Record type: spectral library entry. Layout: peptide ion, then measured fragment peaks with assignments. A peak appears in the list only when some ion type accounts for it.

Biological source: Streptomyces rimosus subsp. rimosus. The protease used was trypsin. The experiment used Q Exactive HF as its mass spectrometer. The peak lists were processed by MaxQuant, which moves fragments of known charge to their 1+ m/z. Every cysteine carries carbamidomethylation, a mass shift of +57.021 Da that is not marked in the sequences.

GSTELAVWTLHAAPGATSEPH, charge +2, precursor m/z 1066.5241
156.077 | 29 [y1]
235.119 | 48 [y2-H2O]
253.130 | 100 [y2]
357.141 | 9 [b4-H2O]
364.162 | 7 [y3-H2O]
375.153 | 9 [b4]
469.203 | 7 [y4]
470.223 | 6 [b5-H2O]
488.237 | 7 [b5]
541.263 | 14 [b6-H2O]
543.242 | 19 [internal PGATSE]
559.273 | 19 [b6]
570.251 | 8 [y5]
640.331 | 8 [b7-H2O]
641.291 | 6 [y6]
658.341 | 15 [b7]
777.353 | 8 [y8-H2O]
795.364 | 86 [y8]
844.419 | 7 [b8]
866.401 | 30 [y9]
927.455 | 6 [b9-H2O]
937.439 | 26 [y10]
945.474 | 7 [b9]
1040.542 | 8 [b10-H2O]
1074.498 | 39 [y11]
1187.584 | 19 [y12]
1195.612 | 20 [b11]
1248.630 | 6 [b12-H2O]
1266.651 | 33 [b12]
1288.631 | 27 [y13]
1337.687 | 53 [b13]
1474.709 | 53 [y14]
1573.776 | 17 [y15]
1644.816 | 16 [y16]
1851.923 | 8 [a19]
1861.911 | 9 [b19-H2O]
1879.922 | 37 [b19]
2132.047 | 39 [precursor]
Estimated probability: 99%

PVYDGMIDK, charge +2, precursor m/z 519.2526
72.082 | 24 [imm. V]
84.082 | 16 [imm. K-NH3]
86.097 | 47 [imm. L/I]
104.054 | 6 [imm. M]
129.103 | 27 [y1-H2O]
130.087 | 12 [y1-NH3]
136.076 | 30 [imm. Y]
147.113 | 30 [y1]
169.134 | 100 [a2]
197.129 | 35 [b2]
262.140 | 26 [y2]
279.099 | 6 [internal YD]
304.096 | 8 [internal DGM]
336.120 | 15 [internal YDG]
417.181 | 6 [internal DGMI]
467.161 | 10 [internal YDGM]
563.287 | 18 [y5]
678.315 | 11 [y6]
841.379 | 38 [y7]
940.445 | 12 [y8]
Estimated probability: 99%